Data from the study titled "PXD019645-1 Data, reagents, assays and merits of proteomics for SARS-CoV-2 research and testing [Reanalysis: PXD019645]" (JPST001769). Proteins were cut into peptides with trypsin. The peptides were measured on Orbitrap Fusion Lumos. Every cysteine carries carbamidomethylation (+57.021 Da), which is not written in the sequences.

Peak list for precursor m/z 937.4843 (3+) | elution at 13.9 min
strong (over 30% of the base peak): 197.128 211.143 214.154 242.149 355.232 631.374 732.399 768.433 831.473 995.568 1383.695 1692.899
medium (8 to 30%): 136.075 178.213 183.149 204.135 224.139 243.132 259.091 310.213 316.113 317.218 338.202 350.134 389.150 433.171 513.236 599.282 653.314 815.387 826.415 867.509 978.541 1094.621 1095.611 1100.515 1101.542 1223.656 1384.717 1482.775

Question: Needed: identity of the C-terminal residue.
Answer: That is lysine (K).

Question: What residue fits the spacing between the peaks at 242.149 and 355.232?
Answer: Peak-to-peak difference 113.083; matches leucine or isoleucine (L/I), residue mass 113.084.

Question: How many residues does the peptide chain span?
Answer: Number of residues: 26.

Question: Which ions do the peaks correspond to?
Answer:
y(2): 204.135
y(3): 317.218
y(7): 631.374
y(8): 768.433
y(9): 867.509
y(10): 995.568
y(11): 1094.621
y(12): 1223.656
y(13): 1383.695
y(14): 1482.775
y(16): 1692.899
b(2): 242.149
b(3): 355.232
y(10)-NH3: 978.541
b(2)-H2O: 224.139
b(3)-NH3: 338.202
b(6)-NH3: 653.314
b(7)-H2O: 815.387
b(10)-H2O: 1100.515
a(2): 214.154
internal-PL-CO: 183.149
internal-PL: 211.143
internal-IE: 243.132
internal-EE: 259.091
internal-PLV: 310.213
internal-EEG: 316.113
internal-EGY: 350.134
internal-VCE: 389.150
internal-PLVCE: 599.282
Imm-Y: 136.075

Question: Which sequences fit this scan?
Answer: QLIEEGYVGEPLVCEVQVHGGSLLGK (near certain, 99%)

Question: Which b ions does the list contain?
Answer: b2 and b3.